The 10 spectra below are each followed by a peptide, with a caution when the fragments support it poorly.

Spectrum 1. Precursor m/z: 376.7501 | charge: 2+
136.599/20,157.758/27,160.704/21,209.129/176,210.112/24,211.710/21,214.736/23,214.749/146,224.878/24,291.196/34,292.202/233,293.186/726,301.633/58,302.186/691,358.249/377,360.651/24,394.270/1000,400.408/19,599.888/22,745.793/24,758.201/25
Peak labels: -
Suggested sequence: unknown

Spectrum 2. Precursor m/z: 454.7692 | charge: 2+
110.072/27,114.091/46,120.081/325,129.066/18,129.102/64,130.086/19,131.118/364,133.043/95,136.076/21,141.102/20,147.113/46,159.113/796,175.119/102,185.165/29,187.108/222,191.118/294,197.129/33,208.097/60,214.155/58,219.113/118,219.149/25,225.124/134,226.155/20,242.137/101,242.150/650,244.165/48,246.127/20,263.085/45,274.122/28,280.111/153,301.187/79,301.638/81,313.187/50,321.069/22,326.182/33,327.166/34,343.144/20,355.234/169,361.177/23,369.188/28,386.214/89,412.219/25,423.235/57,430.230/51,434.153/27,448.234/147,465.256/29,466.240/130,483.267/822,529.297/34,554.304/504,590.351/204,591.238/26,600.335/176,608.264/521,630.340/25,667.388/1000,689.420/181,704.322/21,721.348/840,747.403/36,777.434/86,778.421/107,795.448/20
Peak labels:
667.39: y(7)
483.27: y(5)
242.15: b(2)
554.30: y(6)
355.23: b(3)
225.12: b(2)-NH3
466.24: y(5)-NH3
778.42: y(8)-NH3
175.12: y(1)
242.14: y(5)++
386.21: y(4)
214.16: a(2)
313.19: internal-QLA
369.19: y(4)-NH3
795.45: y(8)
Suggested sequence: LQLAPPGGR
Probability: 0.95
Competing matches: none
Matched intensity: 41%
Protein: Adipocyte enhancer-binding protein 1 isoform X1 (aebp1.S, A0A1L8GRV7)
Order not fixed by the main ion series: P6-G8

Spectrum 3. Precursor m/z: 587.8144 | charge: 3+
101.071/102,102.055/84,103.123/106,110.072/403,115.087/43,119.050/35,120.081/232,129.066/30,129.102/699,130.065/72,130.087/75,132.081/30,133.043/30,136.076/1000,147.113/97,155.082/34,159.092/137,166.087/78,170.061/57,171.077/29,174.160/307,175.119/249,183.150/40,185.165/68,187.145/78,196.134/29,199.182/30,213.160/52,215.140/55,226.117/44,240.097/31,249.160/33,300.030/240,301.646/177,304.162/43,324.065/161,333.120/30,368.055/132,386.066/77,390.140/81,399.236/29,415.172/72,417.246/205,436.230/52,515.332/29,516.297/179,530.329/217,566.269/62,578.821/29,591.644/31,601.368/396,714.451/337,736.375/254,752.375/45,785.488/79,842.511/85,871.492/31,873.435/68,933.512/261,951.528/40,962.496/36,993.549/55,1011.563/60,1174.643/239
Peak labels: -
Suggested sequence: unknown

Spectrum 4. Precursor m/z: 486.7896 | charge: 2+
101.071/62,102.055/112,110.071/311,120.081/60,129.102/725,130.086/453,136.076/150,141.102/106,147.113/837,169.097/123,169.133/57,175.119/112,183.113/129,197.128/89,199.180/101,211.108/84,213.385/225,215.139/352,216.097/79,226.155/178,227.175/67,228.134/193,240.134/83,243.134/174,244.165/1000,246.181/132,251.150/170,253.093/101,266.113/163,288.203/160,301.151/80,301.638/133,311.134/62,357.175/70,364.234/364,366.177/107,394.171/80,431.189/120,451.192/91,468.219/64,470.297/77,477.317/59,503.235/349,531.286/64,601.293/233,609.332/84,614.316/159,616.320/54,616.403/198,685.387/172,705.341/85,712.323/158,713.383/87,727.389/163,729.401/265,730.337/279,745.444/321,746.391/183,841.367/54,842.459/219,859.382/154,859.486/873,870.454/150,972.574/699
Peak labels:
859.49: y(7)
147.11: y(1)
129.10: y(1)-H2O
972.57: precursor
130.09: y(1)-NH3
745.44: y(6)
842.46: y(7)-NH3
616.40: y(5)
228.13: b(2)
614.32: b(5)
246.18: y(2)
102.06: imm(E)
211.11: b(2)-NH3
470.30: y(4)-H2O
357.18: b(3)
Suggested sequence: LNEKELVK
Probability: 0.90
Competing matches: none
Matched intensity: 40%
Order not fixed by the main ion series: K4-E5

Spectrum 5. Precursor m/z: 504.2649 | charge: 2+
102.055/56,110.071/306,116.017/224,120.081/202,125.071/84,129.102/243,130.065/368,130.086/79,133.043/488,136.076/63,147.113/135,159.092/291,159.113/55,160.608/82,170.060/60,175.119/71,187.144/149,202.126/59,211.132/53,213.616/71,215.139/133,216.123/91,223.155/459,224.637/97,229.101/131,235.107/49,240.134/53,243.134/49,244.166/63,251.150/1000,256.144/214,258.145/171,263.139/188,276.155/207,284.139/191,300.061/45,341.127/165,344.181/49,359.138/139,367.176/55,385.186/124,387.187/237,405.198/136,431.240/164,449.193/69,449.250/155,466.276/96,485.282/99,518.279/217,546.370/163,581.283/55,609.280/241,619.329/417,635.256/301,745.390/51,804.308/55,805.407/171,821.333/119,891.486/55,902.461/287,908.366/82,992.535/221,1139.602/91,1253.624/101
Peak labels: -
Suggested sequence: unidentified

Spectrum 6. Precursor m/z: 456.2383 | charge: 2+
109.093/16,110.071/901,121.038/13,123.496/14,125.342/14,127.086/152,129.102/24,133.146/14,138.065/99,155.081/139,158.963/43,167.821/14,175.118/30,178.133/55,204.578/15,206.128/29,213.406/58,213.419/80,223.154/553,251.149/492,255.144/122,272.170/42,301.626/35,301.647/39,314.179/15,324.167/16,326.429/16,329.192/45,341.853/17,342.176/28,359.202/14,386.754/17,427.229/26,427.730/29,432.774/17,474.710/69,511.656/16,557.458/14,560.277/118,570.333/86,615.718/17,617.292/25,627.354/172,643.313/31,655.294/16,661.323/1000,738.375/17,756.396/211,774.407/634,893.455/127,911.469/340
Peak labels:
661.32: y(6)
110.07: imm(H)
774.41: y(7)
223.15: a(2)
251.15: b(2)
911.47: precursor
756.40: y(7)-H2O
255.14: y(2)-NH3
560.28: y(5)
272.17: y(2)
643.31: y(6)-H2O
175.12: y(1)
342.18: y(3)-NH3
359.20: y(3)
Suggested sequence: HLTSNSPR
Probability: 0.90
Competing matches: none
Matched intensity: 74%
Order not fixed by the main ion series: S4-N5

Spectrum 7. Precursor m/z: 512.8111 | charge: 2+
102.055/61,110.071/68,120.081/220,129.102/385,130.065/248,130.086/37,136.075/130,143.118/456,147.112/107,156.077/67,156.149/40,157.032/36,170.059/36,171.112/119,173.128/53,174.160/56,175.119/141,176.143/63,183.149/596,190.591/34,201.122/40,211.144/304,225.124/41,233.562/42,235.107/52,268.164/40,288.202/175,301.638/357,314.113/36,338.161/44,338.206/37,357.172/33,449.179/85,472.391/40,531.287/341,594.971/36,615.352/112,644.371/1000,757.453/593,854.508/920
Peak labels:
644.37: y(5)
854.51: y(7)
183.15: internal-LP-CO
757.45: y(6)
143.12: a(2)
531.29: y(4)
211.14: internal-LP
288.20: y(2)
175.12: y(1)
171.11: b(2)
102.06: imm(E)
268.16: b(3)
Suggested sequence: GLPLLNELR
Probability: 0.90
Competing matches: none
Matched intensity: 65%
Protein: Chondroadherin-like protein (XELAEV_18023562mg, A0A974D7B3)
Order not fixed by the main ion series: G1-L2, N6-E7

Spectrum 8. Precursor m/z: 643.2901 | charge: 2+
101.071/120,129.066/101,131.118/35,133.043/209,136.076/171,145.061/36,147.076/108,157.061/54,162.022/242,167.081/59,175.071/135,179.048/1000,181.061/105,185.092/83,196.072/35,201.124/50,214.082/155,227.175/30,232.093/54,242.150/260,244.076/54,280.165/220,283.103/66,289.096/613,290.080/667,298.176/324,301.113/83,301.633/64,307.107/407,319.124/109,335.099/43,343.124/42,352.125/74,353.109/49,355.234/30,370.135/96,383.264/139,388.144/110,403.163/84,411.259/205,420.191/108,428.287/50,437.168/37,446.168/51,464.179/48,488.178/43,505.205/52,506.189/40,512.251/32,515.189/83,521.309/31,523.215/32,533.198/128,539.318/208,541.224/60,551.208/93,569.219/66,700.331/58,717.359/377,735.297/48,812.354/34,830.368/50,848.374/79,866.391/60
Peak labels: -
Suggested sequence: none found

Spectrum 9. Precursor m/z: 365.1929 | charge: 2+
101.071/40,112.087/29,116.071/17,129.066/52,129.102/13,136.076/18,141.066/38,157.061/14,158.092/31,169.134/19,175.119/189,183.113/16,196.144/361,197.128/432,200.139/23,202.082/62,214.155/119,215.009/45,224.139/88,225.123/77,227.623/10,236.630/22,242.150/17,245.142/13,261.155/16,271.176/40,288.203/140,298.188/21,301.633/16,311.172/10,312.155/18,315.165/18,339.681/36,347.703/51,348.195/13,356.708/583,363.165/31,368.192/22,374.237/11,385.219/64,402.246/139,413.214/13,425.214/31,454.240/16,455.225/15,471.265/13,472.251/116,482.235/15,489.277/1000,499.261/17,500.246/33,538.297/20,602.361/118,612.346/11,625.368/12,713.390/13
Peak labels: -
Suggested sequence: no confident match

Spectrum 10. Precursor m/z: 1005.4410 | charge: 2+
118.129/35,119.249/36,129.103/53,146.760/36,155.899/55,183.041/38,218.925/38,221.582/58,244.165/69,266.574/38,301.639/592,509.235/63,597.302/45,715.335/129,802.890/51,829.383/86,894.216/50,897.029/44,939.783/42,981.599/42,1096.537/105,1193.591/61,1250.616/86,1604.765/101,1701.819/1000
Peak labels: -
Suggested sequence: no peptide assigned

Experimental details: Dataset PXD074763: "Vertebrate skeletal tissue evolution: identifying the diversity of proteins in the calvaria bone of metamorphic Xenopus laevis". The biological material was derived from Xenopus laevis. The peptides result from digestion with trypsin. Instrument = Q Exactive HF-X. Fragment peaks have been charge-reduced to 1+ wherever their charge could be determined.